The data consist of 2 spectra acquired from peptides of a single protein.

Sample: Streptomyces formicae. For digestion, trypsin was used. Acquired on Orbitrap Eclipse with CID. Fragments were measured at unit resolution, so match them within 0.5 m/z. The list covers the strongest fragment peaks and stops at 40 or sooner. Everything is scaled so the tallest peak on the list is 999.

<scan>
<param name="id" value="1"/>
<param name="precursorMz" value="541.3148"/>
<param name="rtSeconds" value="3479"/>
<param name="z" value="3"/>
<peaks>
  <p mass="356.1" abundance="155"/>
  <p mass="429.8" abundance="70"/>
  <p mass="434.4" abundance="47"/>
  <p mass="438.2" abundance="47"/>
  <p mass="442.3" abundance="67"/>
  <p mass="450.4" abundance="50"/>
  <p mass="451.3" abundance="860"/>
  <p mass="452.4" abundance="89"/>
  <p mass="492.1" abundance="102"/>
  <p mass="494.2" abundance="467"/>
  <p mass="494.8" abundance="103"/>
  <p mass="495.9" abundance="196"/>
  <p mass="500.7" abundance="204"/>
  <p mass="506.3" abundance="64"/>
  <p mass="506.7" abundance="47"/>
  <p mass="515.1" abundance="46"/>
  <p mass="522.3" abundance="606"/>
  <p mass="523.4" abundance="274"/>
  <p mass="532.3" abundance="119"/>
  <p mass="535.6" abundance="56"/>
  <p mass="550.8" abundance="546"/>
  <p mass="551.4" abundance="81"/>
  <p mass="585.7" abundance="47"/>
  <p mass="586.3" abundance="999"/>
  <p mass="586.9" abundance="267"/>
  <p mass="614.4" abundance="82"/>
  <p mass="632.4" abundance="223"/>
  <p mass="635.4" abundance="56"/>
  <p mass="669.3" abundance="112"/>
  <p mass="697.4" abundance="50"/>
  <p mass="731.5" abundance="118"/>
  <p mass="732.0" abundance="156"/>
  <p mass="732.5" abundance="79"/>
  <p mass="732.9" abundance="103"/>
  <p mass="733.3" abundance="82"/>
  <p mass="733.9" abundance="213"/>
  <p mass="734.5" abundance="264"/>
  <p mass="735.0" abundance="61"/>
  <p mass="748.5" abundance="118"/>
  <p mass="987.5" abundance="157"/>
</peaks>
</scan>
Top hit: (+304.21)-EPTPEELAK(+304.21) (very high, 99%)
Annotation:
586.3: b8++
451.3: y1
522.3: y2
550.8: b7++
494.2: b6++
523.4: y2 isotope
632.4: b3
495.9: y6++
987.5: b6
356.1: b4-H2O++
452.4: y1 isotope
614.4: b3-H2O
429.8: b5++
635.4: y3
535.6: prec-H2O+++
438.2: y5-H2O++

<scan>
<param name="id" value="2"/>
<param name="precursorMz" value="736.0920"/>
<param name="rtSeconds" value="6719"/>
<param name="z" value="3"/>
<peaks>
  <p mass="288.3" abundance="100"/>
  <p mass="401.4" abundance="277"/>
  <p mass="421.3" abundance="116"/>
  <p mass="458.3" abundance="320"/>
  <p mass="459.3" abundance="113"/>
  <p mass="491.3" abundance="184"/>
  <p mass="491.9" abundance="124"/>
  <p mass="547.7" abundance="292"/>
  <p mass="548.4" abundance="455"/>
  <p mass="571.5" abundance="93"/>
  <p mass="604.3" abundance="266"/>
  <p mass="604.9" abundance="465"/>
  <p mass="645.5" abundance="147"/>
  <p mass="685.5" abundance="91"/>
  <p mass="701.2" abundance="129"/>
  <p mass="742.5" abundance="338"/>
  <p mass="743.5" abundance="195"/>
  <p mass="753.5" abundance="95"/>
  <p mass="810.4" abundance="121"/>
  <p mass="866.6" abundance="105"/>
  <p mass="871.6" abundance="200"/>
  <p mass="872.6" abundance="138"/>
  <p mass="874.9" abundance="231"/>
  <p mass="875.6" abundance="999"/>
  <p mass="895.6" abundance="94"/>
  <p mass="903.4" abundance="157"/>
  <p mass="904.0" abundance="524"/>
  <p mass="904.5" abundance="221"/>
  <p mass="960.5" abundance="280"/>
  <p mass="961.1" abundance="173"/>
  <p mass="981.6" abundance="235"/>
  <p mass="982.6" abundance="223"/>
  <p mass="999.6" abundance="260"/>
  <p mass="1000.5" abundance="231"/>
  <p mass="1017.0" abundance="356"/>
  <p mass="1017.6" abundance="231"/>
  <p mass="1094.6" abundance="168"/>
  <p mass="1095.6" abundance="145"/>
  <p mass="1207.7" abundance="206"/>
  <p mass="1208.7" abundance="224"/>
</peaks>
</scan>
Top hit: (+304.21)-GMLFLDLIQEGNLGLIR (very high, 99%)
Annotation:
904.0: b14++
1017.0: b16++
742.5: y7
458.3: y4
960.5: b15++
401.4: y3
604.3: b8++ or y11-H2O++
999.6: y9
981.6: b6
874.9: b13++
1208.7: y11-NH3
1207.7: b8
871.6: y8
743.5: y7 isotope
491.3: y9-H2O++ or b6++
1094.6: b7
1095.6: b7 isotope
872.6: y8 isotope
459.3: y4 isotope
866.6: b5
288.3: y2
753.5: b4
571.5: y5
685.5: y6

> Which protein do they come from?
RNA polymerase sigma factor SigA (sigA, A0A291QGY4).

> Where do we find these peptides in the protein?
GMLFLDLIQEGNLGLIR (298-314), EPTPEELAK (377-385).

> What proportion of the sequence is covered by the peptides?
26 of 512 residues (5%).